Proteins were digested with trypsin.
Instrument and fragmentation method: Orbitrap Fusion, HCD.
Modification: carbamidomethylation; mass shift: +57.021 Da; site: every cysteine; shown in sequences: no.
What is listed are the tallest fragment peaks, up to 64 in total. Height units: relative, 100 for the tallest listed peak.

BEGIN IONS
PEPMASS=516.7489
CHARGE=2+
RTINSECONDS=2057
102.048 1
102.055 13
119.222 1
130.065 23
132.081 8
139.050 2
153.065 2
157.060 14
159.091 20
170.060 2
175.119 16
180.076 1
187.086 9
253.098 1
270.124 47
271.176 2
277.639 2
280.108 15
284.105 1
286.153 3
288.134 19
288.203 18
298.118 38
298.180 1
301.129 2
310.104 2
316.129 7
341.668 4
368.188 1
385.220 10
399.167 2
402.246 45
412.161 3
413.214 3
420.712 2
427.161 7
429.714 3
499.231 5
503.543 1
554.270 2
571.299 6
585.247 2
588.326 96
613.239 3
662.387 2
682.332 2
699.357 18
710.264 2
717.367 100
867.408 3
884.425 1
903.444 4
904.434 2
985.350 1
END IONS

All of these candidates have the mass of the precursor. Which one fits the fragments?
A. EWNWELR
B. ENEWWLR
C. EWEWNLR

Answer C: EWEWNLR. Looking at matched b and y ions, we get 5 for A, 3 for B and 7 for C.

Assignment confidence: 0.99
Annotation: 102.06 a1, 159.09 imm(W), 175.12 y1, 271.18 y2-NH3, 286.15 y4-NH3++, 288.13 a2, 288.20 y2, 298.12 b2-H2O, 301.13 internal WN, 316.13 b2, 385.22 y3-NH3, 402.25 y3, 427.16 b3-H2O, 571.30 y4-NH3, 588.33 y4, 613.24 b4-H2O, 699.36 y5-H2O, 717.37 y5, 903.44 y6